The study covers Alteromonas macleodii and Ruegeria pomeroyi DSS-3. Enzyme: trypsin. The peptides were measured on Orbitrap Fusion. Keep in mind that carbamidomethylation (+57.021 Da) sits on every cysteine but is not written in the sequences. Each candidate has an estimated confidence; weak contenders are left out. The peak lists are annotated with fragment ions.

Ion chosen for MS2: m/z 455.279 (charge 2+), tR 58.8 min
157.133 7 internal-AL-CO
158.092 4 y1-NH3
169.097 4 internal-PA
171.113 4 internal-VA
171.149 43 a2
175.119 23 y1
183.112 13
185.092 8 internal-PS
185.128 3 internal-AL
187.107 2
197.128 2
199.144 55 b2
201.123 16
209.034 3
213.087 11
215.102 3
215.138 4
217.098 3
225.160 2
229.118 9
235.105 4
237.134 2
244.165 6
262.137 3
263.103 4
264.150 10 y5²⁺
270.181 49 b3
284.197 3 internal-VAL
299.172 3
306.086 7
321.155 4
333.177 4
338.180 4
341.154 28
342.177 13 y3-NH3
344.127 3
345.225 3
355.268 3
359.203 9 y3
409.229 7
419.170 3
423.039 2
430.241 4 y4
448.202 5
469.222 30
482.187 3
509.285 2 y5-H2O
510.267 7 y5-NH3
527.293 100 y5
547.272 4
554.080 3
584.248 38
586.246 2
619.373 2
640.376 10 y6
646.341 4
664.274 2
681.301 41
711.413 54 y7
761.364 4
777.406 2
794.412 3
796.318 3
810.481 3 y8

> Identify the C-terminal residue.
Arginine, R.

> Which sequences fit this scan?
VVALPAPSR
Probability correct: 0.99

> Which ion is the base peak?
Peak at m/z 527.293, assigned y5: the last 5 residues (PAPSR), charge 1+.